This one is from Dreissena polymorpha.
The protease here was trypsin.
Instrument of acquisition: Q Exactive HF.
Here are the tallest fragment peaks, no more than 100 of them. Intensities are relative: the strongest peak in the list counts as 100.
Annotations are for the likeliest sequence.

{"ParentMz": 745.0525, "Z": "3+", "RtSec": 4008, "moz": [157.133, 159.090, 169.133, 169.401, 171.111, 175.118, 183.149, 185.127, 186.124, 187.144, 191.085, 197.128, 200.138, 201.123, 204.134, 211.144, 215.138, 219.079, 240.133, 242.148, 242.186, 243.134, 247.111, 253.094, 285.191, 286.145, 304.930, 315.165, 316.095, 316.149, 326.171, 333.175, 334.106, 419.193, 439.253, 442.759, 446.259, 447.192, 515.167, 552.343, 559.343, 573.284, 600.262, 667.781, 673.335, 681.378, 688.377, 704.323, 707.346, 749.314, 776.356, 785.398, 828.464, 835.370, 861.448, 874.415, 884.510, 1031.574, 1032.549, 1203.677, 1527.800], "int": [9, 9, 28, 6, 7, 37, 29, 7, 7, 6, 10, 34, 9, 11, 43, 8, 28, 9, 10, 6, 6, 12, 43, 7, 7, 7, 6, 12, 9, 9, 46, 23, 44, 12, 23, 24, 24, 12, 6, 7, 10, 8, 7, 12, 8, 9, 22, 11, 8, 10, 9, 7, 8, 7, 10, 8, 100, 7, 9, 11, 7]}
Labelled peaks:
ion	m/z
y2-H2O	186.12
a2	191.09
y2	204.13
b2	219.08
y3-H2O	315.17
b3-H2O	316.10
y3-NH3	316.15
int(PVE)	326.17
y3	333.18
b3	334.11
a4	419.19
int(PVEI)	439.25
y8++	442.76
y4	446.26
b4	447.19
y5	559.34
int(PVEILE)	681.38
y6	688.38
y15++	828.46
b7	835.37
y8	884.51
y14	1527.80
Peptide call: MSDIMKESLDAKPVEILEGK
Confidence: 99%
Modifications: none
Calculated mass: 2232.1382 Da
Precursor error: -1.1 ppm
Intensity explained: 50%
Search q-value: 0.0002